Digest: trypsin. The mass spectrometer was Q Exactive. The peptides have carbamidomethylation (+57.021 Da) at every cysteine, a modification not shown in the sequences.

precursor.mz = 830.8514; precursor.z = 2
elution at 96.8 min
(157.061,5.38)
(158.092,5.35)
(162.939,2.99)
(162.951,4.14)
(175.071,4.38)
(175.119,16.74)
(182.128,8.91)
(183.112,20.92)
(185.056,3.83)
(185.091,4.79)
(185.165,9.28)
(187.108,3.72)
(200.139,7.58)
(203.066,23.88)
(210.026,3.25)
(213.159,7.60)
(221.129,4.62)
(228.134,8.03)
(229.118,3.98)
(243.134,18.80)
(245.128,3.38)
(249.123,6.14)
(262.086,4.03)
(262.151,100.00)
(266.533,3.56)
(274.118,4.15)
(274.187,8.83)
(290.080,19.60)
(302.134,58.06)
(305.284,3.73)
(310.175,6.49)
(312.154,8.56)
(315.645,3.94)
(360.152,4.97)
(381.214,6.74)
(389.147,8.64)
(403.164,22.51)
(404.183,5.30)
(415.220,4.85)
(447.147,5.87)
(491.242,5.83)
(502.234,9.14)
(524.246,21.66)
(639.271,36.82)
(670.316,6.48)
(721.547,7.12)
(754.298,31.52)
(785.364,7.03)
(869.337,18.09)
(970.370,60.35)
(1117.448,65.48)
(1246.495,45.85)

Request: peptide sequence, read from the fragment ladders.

Given a precursor m/z of 830.8514 and a charge of 2+, the neutral mass equals 1659.688 Da.

We read the y series from the C-terminus, starting from water plus a proton (19.018):
y1 175.119: +156.101 = R
y2 262.151: +87.032 = S
y4 524.246: +262.095 = a mass that would fit D + F, or M + M
y5 639.271: +115.025 = D
y6 754.298: +115.027 = D
y7 869.337: +115.039 = D
y8 970.370: +101.033 = T
y9 1117.448: +147.078 = F
y10 1246.495: +129.047 = E
Last y ion to whole peptide (MH+): 414.20 = a gap that this step does not resolve

We read the b series from the N-terminus, starting from a proton (1.007):
b2 203.066: +202.059 = a mass that would fit A + M, or D + S
b3 302.134: +99.068 = V
b4 415.220: +113.086 = L/I

These singly charged ions give only part of the sequence: [202.059]VLEFTDDD[262.095]SR. Read L as L or I.

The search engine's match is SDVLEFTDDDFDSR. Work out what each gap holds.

202.059 Da is SD, whose residues add up to 202.059.
262.095 Da is FD, whose residues add up to 262.095.
Calculated mass 1659.690 Da; observed 1659.688 Da.

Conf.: almost certain, 99%
Fragment annotation: 262.15 = y2, 1117.45 = y9, 970.37 = y8, 302.13 = b3, 1246.50 = y10, 639.27 = y5, 754.30 = y6, 203.07 = b2, 524.25 = y4, 243.13 = internal LE, 869.34 = y7, 175.12 = y1, 185.17 = internal VL-CO, 213.16 = internal VL, 249.12 = internal FT, 158.09 = y1-NH3, 360.15 = y3-NH3, 415.22 = b4, 221.13 = internal FT-CO, 175.07 = a2, 185.06 = b2-H2O, 245.13 = y2-NH3